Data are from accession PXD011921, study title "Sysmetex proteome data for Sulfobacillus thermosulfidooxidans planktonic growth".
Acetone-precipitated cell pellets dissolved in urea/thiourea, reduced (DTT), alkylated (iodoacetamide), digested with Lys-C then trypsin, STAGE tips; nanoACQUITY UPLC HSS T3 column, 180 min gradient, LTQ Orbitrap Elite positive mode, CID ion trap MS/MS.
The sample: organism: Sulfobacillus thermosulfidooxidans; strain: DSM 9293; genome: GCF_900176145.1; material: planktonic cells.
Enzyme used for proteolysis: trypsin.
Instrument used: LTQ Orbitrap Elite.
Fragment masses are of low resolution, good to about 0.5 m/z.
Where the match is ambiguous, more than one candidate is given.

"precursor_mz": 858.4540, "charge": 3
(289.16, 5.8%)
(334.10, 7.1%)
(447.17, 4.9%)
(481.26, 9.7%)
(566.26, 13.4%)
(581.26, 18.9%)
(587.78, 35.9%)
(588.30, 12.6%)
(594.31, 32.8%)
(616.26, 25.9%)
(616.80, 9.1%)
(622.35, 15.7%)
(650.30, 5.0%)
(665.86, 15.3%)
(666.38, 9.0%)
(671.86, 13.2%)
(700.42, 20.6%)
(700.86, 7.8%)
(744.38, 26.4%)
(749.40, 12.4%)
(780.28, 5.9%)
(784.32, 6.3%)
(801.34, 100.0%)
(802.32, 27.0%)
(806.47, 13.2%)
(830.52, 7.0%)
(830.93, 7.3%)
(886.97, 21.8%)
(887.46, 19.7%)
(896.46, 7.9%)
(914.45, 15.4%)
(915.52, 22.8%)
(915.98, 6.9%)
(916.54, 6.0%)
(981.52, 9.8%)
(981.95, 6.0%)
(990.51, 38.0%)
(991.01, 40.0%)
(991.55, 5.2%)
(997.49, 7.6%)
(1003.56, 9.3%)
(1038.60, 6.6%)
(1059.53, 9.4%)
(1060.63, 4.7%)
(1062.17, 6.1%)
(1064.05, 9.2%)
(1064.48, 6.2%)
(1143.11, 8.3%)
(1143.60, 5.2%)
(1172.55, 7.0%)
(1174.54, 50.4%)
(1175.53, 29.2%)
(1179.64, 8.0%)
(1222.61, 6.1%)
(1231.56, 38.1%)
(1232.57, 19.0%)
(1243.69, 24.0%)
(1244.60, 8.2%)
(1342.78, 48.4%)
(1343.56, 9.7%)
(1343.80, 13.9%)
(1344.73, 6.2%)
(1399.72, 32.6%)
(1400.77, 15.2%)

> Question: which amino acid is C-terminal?
The residue is arginine (R).

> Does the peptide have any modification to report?
No reportable modification.

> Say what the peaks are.
801.34 = y6; 1174.54 = y9; 1342.78 = b13; 991.01 = y18++; 1231.56 = y10; 587.78 = y9++; 594.31 = b5; 1399.72 = b14; 1175.53 = y9 13C; 802.32 = y6 13C; 744.38 = y5 or b7-H2O; 616.26 = y10++; 1243.69 = b12; 915.52 = b18++; 886.97 = b17++; 700.42 = b14++; 1232.57 = y10 13C; 581.26 = y4; 622.35 = b12++; 914.45 = y7; 665.86 = y11++; 1400.77 = b14 13C; 671.86 = b13++; 981.52 = y18-H2O++; 1059.53 = b10; 1064.05 = y19++; 1143.11 = b21++; 1244.60 = b12 13C; 896.46 = y7-H2O; 997.49 = b19++; 830.93 = b16++; 334.10 = b3; 1172.55 = b11; 784.32 = y6-NH3; 289.16 = y2; 447.17 = b4; 1060.63 = b10 13C

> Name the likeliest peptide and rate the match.
#1 IGYLFPASPILAVGPYLGYEYNR: 99%